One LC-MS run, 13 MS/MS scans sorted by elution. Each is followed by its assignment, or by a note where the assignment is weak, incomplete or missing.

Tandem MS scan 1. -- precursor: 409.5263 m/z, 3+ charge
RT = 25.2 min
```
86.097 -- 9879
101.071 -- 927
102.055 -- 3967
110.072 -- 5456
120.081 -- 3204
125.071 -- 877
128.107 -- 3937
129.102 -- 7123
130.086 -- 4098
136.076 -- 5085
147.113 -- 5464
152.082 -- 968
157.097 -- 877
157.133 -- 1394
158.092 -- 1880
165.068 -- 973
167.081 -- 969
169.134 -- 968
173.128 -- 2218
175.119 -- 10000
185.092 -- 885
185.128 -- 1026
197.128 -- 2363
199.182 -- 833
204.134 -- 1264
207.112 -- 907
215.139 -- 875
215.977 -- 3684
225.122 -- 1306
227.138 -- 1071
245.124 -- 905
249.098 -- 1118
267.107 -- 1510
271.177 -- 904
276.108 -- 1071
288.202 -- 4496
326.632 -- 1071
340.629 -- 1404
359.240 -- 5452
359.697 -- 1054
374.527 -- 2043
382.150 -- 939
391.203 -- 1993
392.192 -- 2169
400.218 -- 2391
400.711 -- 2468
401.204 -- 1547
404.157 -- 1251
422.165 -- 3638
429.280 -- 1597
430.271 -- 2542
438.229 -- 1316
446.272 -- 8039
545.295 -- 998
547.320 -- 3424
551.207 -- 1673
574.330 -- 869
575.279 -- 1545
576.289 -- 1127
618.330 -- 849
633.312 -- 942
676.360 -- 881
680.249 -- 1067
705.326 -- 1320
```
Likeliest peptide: [Delta:H(2)C(2)]-EEHEETSAIR
Reliability: 85%
Next best: none close
Mass error: -0.3 ppm
Bond coverage: 7 of 9
From protein: SEC24 homolog D, COPII coat complex component (Sec24d, Q6NXL1)
Species: Mus musculus
Explained peaks: y1 (175.119) | Imm-L/I (86.097) | y4 (446.272) | Imm-H (110.072) | y3 (359.240) | y2 (288.202) | Imm-E (102.055) | b3 (422.165) | y5 (547.320) | y1-17 (158.092) | b4 (551.207) | int EH (267.107) | b5^2+ (340.629) | int AI-28 (157.133) | b3-18 (404.157) | int EH-18 (249.098) | b4^2+ (276.108) | b5 (680.249) | int AI (185.128) | b6-18^2+ (382.150) | y2-17 (271.177) | y6 (676.360)

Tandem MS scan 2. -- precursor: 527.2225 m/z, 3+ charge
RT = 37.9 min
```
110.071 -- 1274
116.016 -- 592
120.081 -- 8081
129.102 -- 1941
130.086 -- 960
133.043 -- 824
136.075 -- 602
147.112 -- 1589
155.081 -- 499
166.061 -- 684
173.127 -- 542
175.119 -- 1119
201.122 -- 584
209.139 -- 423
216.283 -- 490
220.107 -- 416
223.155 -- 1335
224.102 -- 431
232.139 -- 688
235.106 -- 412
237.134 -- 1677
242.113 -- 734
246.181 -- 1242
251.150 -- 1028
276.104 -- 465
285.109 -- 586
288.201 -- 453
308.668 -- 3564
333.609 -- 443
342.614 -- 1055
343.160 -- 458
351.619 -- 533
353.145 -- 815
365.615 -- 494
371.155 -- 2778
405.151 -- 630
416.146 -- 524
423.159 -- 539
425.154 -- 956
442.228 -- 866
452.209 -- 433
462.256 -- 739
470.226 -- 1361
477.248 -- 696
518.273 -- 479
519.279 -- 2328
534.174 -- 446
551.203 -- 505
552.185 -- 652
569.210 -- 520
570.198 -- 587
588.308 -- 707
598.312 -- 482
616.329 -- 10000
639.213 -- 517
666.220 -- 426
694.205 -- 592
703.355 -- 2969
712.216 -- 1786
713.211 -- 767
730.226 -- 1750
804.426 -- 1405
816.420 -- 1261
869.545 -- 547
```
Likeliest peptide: [Acetyl]-ENHM[Oxidation]C[Carbamidomethyl]FSPGSEVK
Reliability: 85%
Next best: none close
Mass error: +0.9 ppm
Bond coverage: 9 of 12
From protein: Galectin-2 (Lgals2, Q9CQW5)
Species: Mus musculus
Explained peaks: y6 (616.329) | Imm-F (120.081) | y6^2+ (308.668) | y7 (703.355) | int PGSE (371.155) | y5 (519.279) | y1-18 (129.102) | b5-18 (712.216) | b5 (730.226) | y1 (147.112) | int PGSEV (470.226) | Imm-H (110.071) | y2 (246.181) | y1-17 (130.086) | Imm-C(cam) (133.043) | b5-17 (713.211) | y4 (462.256) | int SPG (242.113) | b4-18 (552.185) | b3-18 (405.151) | b4 (570.198) | b3 (423.159) | b9-17^2+ (551.203) | int PG (155.081) | b5^2+ (365.615) | y6-18 (598.312) | int SPG-18 (224.102) | int FS (235.106)

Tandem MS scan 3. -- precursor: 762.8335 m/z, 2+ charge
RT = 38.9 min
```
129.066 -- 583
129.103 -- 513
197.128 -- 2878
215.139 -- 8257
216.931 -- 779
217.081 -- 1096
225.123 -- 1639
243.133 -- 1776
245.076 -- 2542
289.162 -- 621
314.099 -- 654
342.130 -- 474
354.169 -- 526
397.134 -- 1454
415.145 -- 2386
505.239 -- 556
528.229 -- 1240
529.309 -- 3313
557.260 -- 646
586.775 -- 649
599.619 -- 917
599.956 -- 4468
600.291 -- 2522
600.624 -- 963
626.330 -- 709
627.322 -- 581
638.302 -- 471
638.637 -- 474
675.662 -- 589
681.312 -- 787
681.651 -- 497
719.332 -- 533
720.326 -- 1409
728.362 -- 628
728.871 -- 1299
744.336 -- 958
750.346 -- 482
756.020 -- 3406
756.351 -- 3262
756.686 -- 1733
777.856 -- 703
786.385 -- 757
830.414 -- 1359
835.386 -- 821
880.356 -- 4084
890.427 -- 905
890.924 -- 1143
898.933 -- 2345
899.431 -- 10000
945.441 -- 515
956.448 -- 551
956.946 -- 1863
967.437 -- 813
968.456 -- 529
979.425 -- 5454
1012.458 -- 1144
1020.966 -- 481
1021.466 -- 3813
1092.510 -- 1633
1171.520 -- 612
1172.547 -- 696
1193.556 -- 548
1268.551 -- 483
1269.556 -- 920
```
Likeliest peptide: DESTIVC[Carbamidomethyl]NTSEGGR
Reliability: 99%
Next best: none close
Mass error: +0.2 ppm
Bond coverage: 8 of 13
From protein: Galectin-2 (Lgals2, Q9CQW5)
Species: Mus musculus
Explained peaks: y9 (979.425) | y8 (880.356) | b2 (245.076) | b4-18 (415.145) | y10 (1092.510) | y7 (720.326) | b5-18 (528.229) | a2 (217.081) | b3-18 (314.099) | y3 (289.162) | y5 (505.239) | y11 (1193.556)

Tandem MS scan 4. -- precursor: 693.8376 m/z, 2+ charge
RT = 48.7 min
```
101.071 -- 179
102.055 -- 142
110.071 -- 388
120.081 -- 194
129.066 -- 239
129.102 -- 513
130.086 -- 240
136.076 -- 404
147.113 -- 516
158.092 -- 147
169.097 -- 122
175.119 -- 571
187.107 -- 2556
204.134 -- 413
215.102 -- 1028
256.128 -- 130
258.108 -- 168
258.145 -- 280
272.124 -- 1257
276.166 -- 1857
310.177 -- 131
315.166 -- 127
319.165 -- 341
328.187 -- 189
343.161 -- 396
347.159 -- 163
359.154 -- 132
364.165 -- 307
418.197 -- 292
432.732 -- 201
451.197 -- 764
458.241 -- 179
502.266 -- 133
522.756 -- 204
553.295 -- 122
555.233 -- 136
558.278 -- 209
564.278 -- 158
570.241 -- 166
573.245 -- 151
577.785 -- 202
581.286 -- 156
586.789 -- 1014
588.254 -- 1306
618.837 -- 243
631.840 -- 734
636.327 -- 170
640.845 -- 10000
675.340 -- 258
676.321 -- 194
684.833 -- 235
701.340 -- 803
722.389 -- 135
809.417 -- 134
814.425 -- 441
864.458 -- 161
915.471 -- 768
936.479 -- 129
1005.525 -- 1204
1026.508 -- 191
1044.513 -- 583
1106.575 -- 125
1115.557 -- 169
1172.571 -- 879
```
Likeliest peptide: no peptide assigned

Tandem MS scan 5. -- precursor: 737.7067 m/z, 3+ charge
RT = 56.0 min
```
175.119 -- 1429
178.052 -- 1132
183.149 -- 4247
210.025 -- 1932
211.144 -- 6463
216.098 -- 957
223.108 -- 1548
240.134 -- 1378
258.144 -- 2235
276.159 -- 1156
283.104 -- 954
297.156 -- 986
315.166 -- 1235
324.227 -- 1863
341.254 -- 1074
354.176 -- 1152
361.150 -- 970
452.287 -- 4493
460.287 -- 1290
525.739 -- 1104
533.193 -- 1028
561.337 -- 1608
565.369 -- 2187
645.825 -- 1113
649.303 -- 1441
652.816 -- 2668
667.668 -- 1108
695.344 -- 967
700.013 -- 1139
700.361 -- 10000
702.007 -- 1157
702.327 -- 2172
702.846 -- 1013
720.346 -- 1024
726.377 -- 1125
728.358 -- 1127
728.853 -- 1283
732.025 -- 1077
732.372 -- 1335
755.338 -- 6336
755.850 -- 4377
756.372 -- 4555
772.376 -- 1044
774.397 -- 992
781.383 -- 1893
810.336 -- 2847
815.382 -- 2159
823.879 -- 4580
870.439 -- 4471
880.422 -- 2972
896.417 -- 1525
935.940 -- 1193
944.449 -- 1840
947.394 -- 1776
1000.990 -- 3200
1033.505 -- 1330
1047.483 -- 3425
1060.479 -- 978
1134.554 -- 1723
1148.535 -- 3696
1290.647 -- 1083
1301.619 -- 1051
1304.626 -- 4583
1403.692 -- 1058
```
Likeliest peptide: [Delta:H(2)C(2)]-LALQLHPDRNPDDPQAQEK
Reliability: 85%
Next best: none close
Mass error: -4.4 ppm
Bond coverage: 8 of 18
From protein: DnaJ homolog subfamily B member 11 (Dnajb11, Q99KV1)
Species: Mus musculus
Explained peaks: y6 (700.361) | b2 (211.144) | y14^2+ (823.879) | b13^2+ (756.372) | b4 (452.287) | a2 (183.149) | y17^2+ (1000.990) | y15^2+ (880.422) | y2-18 (258.144) | b5 (565.369) | y7 (815.382) | b3 (324.227) | y16^2+ (944.449) | y11^2+ (649.303) | y16-17^2+ (935.940) | y2 (276.159) | y17^3+ (667.668) | prec-17^3+ (732.025) | int PQA (297.156)

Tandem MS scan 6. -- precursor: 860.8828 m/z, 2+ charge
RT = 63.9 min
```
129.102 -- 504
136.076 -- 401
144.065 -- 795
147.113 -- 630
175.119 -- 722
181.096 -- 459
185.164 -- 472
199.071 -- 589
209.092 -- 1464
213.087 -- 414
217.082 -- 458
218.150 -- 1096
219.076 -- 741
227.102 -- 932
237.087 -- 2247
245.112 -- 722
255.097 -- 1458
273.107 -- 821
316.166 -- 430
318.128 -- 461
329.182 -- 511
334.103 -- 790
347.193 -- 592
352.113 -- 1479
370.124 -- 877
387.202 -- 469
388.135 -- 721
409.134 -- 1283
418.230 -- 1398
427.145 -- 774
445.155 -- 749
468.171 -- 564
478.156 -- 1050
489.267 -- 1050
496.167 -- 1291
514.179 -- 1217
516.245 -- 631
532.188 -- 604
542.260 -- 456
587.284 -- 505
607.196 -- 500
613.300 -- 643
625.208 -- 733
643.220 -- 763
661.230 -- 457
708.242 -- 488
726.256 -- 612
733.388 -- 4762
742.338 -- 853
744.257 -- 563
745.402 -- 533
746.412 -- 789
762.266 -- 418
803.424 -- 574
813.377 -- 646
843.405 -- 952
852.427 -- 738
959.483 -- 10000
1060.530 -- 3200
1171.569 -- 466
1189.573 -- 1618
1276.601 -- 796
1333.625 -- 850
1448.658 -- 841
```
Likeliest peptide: [Acetyl]-ETDGSETPEPFAAEAK
Reliability: 80%
Next best: none close
Explained peaks: y9 (959.483) | y7 (733.388) | y10 (1060.530) | y11 (1189.573) | int PE-18 (209.092) | b2-18 (255.097) | y4 (418.230) | b5-18 (514.179) | y2 (218.150) | y5 (489.267) | int PE (227.102) | b3-18 (370.124) | y13 (1333.625) | y14 (1448.658) | b2 (273.107) | y12 (1276.601) | a1 (144.065) | b4-18 (427.145) | b6-18 (643.220) | b4 (445.155) | a2 (245.112) | b3 (388.135) | int PEPFAA (613.300) | int PFAAE (516.245) | y1 (147.113) | b5 (532.188) | y3 (347.193) | int TD-18 (199.071) | y3-18 (329.182) | int PFAAEA (587.284) | y1-18 (129.102) | int PFAA (387.202) | y11-18 (1171.569) | int SET (318.128) | int TD (217.082) | b6 (661.230) | int PEPFA (542.260) | int PFA (316.166)

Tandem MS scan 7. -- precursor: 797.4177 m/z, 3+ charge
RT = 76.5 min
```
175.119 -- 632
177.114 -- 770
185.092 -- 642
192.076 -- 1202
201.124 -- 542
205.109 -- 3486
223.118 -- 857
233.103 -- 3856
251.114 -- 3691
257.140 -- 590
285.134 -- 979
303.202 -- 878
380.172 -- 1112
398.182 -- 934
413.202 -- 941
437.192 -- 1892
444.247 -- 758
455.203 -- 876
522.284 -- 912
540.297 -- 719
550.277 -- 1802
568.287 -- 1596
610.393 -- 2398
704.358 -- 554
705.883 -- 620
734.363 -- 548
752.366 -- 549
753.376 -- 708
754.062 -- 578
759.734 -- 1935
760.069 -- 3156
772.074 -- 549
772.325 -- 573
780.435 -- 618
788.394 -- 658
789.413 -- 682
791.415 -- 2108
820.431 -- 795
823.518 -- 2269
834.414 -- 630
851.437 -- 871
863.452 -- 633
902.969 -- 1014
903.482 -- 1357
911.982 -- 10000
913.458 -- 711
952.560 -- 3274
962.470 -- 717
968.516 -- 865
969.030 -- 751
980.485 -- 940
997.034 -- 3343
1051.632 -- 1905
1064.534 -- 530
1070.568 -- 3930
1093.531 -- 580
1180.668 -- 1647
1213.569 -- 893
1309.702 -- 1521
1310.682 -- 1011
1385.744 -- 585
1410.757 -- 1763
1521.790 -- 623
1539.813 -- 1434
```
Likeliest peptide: [Acetyl]-AHFGLPSVETEEVEGRPPIGVK
Reliability: 85%
Next best: none close
Mass error: +1.5 ppm
Bond coverage: 16 of 21
From protein: AP-1 complex subunit mu-2 (Ap1m2, Q9WVP1)
Species: Mus musculus
Explained peaks: y17^2+ (911.982) | y20^2+ (1070.568) | b2-18 (233.103) | b2 (251.114) | y19^2+ (997.034) | y9 (952.560) | y21^3+ iso1 (760.069) | y6 (610.393) | y8 (823.518) | prec-18^3+ (791.415) | y21^3+ (759.734) | y10 (1051.632) | b4-18 (437.192) | b5-18 (550.277) | y13 (1410.757) | y11 (1180.668) | b5 (568.287) | y12 (1309.702) | y14 (1539.813) | b3-18 (380.172) | y17-18^2+ (902.969) | int HF (285.134) | int PSVE (413.202) | b9 (980.485) | b3 (398.182) | y3 (303.202) | b4 (455.203) | b8 (851.437) | y18^2+ (968.516) | a2 (223.118) | a5 (540.297) | b9-18 (962.470) | int PS (185.092) | y16^2+ (863.452) | y14-18 (1521.790) | y13^2+ (705.883) | int HF-28 (257.140) | b7 (752.366) | b7-18 (734.363)

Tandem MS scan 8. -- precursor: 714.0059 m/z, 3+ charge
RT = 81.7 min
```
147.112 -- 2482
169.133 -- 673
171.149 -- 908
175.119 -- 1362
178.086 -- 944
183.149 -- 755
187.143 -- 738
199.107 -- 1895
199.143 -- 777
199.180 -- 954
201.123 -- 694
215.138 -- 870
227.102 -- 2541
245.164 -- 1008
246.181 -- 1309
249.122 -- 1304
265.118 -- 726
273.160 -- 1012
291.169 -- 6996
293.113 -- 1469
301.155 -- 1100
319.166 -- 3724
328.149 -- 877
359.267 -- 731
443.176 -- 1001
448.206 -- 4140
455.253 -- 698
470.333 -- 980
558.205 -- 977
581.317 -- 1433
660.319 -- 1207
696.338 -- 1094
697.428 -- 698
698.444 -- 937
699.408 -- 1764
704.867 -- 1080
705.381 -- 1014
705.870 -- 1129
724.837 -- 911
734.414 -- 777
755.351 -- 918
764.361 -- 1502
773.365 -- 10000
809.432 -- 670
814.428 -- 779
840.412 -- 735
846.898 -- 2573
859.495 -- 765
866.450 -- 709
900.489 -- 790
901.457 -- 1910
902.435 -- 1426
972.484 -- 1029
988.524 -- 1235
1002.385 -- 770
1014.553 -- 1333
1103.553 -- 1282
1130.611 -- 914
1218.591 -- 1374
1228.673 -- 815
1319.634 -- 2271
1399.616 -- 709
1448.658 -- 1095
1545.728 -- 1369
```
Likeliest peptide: [Acetyl]-IYEFPETDDEEENKLVK
Reliability: 85%
Next best: none close
Mass error: +2.9 ppm
Bond coverage: 12 of 16
From protein: Septin-7 (Septin7, O55131)
Species: Mus musculus
Explained peaks: y13^2+ (773.365) | a2 (291.169) | b3 (448.206) | b2 (319.166) | y14^2+ (846.898) | int PE (227.102) | y1 (147.112) | y11 (1319.634) | int PE-28 (199.107) | y13-18^2+ (764.361) | int YE (293.113) | y10 (1218.591) | y13 (1545.728) | y2 (246.181) | y9 (1103.553) | y8 (988.524) | y11^2+ (660.319) | b2-18 (301.155) | y12 (1448.658) | int PETD (443.176) | y4-17 (470.333) | int PETDD (558.205) | y12^2+ (724.837) | int PET (328.149) | y7 (859.495) | y3 (359.267) | int YE-28 (265.118)

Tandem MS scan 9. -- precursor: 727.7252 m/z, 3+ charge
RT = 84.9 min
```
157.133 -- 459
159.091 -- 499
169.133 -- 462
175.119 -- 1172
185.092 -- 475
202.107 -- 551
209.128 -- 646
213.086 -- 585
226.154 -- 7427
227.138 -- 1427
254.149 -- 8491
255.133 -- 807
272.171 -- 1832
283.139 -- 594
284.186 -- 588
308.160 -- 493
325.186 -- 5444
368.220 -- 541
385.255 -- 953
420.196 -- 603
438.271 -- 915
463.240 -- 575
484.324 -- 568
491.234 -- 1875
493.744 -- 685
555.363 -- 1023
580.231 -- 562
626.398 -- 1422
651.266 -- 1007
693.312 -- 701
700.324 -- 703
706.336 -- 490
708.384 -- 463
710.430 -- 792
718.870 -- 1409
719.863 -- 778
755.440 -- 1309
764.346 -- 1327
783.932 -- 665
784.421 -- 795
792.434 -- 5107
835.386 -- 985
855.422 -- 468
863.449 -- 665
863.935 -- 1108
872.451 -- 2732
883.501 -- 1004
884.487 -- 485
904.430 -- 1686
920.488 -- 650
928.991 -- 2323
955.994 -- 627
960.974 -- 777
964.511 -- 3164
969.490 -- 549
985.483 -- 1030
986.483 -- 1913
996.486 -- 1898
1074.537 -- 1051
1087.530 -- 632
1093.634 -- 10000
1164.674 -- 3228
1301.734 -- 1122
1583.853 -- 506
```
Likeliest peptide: [Delta:H(2)C(2)]-NLALC[Carbamidomethyl]PANHAPLQEAAVIPR
Reliability: 80%
Next best: none close
Explained peaks: y10 (1093.634) | b2 (254.149) | a2 (226.154) | b3 (325.186) | y15^2+ (792.434) | y11 (1164.674) | y18^2+ (964.511) | y16^2+ (872.451) | y17^2+ (928.991) | int PANHA (491.234) | y2 (272.171) | y6 (626.398) | y7 (755.440) | y1 (175.119) | y12 (1301.734) | y16-17^2+ (863.935) | y5 (555.363) | y8 (883.501) | y3 (385.255) | b4 (438.271) | y16-18^2+ (863.449) | y17-17^2+ (920.488) | y18-17^2+ (955.994) | int PANH (420.196) | int PAN (283.139) | y4 (484.324) | y15 (1583.853) | b3-17 (308.160) | y13^2+ (708.384)

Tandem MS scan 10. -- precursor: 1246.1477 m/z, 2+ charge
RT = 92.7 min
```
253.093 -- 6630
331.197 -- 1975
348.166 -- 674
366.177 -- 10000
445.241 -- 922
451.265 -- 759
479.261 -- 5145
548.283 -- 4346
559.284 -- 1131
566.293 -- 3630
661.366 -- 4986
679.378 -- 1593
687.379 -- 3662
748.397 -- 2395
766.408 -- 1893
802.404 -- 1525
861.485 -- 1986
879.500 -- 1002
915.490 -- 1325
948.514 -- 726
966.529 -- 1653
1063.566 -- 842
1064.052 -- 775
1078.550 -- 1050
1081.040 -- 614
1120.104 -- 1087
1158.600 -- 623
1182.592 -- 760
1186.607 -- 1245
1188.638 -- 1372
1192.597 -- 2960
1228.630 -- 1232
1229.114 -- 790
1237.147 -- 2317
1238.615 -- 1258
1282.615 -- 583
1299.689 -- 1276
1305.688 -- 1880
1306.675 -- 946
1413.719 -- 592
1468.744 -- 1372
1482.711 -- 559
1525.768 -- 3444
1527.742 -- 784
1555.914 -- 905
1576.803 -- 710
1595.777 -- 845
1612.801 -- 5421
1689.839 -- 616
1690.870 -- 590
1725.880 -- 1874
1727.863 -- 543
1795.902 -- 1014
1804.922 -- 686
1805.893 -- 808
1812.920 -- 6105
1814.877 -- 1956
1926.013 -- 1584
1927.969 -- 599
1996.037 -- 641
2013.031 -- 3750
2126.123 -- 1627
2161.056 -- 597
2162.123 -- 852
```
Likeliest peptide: DHLLSISLSGYINYLDKNNPSK
Reliability: 99%
Next best: none close
Mass error: +2.2 ppm
Bond coverage: 19 of 21
From protein: WD repeat-containing protein 1 (Wdr1, O88342)
Species: Mus musculus
Explained peaks: b3 (366.177) | b2 (253.093) | y16 (1812.920) | y14 (1612.801) | b4 (479.261) | b6-18 (661.366) | b5-18 (548.283) | y18 (2013.031) | y6 (687.379) | b5 (566.293) | y13 (1525.768) | y10 (1192.597) | b7-18 (748.397) | prec-18^2+ (1237.147) | b8-18 (861.485) | y3 (331.197) | b7 (766.408) | y11 (1305.688) | y15 (1725.880) | b9 (966.529) | y19 (2126.123) | b6 (679.378) | y17 (1926.013) | y7 (802.404) | y21^2+ (1188.638) | y12 (1468.744) | y8 (915.490) | b12 (1299.689) | b11 (1186.607) | y5 (559.284) | y20^2+ (1120.104) | y9 (1078.550) | y16-17 (1795.902) | b8 (879.500) | y4 (445.241) | y14-17 (1595.777) | y19^2+ (1063.566) | a4 (451.265) | b9-18 (948.514) | b14 (1576.803) | b16 (1804.922) | b3-18 (348.166) | b19^2+ (1081.040)

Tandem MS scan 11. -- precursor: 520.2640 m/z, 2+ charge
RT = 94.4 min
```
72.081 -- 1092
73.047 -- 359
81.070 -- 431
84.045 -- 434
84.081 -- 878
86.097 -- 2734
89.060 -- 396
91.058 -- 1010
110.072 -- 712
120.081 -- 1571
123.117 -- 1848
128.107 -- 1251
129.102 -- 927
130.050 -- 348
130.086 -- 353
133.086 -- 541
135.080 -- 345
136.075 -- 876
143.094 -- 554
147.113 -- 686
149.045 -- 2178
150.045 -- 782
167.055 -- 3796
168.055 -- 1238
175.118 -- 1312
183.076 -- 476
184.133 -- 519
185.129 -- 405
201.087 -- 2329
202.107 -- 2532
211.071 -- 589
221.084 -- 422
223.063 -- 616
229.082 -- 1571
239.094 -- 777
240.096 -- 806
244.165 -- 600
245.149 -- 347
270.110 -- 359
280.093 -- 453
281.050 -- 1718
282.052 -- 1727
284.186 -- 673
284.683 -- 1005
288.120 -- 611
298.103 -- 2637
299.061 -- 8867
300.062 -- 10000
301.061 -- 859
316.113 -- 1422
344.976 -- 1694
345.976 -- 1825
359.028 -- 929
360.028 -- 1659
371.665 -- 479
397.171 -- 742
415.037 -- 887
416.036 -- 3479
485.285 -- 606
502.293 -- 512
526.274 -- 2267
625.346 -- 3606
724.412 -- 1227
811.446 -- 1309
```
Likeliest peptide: [Acetyl]-DASVVGFFR
Reliability: 75%
Next best: none close
Explained peaks: y5 (625.346) | b3-18 (298.103) | a2 (201.087) | y4 (526.274) | Imm-F (120.081) | b2 (229.082) | b3 (316.113) | y1 (175.118) | y7 (811.446) | y6 (724.412) | Imm-V (72.081) | b4-18 (397.171) | a3 (288.120) | b2-18 (211.071) | a1 (130.050)

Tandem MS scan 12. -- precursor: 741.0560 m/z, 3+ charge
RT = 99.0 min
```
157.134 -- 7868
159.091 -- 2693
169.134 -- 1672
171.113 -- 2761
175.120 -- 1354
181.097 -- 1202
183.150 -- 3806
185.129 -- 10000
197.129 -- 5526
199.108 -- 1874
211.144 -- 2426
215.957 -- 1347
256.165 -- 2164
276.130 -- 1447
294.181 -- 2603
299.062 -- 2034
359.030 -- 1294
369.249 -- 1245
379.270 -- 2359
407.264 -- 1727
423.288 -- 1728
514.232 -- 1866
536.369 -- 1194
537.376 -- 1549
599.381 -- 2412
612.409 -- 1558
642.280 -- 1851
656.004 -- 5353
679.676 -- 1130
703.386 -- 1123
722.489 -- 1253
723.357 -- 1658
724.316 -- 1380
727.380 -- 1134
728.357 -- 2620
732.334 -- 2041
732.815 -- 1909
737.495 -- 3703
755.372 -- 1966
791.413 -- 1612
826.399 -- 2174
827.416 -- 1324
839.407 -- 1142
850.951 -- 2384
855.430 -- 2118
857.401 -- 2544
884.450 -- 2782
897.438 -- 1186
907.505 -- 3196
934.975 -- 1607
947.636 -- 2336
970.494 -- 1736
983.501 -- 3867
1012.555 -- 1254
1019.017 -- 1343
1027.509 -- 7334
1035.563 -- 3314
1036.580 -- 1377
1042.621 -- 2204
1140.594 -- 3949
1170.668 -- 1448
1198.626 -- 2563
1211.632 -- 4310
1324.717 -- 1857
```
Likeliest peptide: ALAPTWEQLALGLEHS[Formyl]ETVK
Reliability: 75%
Next best: ALAPTWEQLALGLEHSET[Formyl]VK (10%)
From protein: Thioredoxin domain-containing protein 5 (Txndc5, Q91W90)
Species: Mus musculus
Explained peaks (first sequence): b2 (185.129) | a2 (157.134) | y9 (1027.509) | y17^3+ (656.004) | y11 (1211.632) | y10 (1140.594) | y17^2+ (983.501) | y15^2+ (884.450) | Imm-W (159.091) | y6 (728.357) | y7 (857.401) | b3 (256.165) | int PTWEQL (755.372) | int PTWE (514.232) | y12 (1324.717) | y8 (970.494) | y14^2+ (791.413) | y16^2+ (934.975) | y18^2+ (1019.017) | b8 (897.438)

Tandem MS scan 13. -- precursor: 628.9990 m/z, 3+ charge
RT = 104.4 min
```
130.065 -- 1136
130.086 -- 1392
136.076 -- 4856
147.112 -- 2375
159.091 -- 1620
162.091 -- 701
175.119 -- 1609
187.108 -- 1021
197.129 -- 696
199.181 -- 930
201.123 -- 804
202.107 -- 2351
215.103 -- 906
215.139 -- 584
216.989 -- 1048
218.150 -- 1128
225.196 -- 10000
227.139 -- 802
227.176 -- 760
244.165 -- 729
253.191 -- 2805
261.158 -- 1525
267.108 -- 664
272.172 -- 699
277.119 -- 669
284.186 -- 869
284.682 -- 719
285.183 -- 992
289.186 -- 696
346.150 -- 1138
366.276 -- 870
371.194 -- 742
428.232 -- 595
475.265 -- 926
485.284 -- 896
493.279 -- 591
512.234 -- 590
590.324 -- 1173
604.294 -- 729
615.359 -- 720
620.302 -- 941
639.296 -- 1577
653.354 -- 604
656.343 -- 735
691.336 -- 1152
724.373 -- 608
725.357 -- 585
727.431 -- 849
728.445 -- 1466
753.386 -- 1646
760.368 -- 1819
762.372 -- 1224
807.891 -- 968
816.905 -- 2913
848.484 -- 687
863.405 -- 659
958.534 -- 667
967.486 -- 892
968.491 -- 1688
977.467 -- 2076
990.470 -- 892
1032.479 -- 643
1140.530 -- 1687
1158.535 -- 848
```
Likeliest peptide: [Delta:H(2)C(2)]-LIILEHYSQASEWAAK
Reliability: 85%
Next best: none close
Mass error: -1.6 ppm
Bond coverage: 11 of 15
From protein: Glucosamine-6-phosphate deaminase 1 (Gnpda1, O88958)
Species: Mus musculus
Explained peaks: a2 (225.196) | Imm-Y (136.076) | y14^2+ (816.905) | b2 (253.191) | y1 (147.112) | y9 (977.467) | y13^2+ (760.368) | y10 (1140.530) | Imm-W (159.091) | y11^2+ (639.296) | y1-17 (130.086) | y7 (762.372) | y6 (691.336) | y2 (218.150) | y14-18^2+ (807.891) | int II-28 (199.181) | y4 (475.265) | b3 (366.276) | y2-17 (201.123) | int II (227.176) | y3 (289.186) | int EH (267.108) | int ILEH (493.279)

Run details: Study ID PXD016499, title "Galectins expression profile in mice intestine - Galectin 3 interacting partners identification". Species of origin: Mus musculus. Recorded for this sample: strain: C57BL/6; material: jejunum enterocytes. For digestion, trypsin was used. Peptides were fragmented with HCD.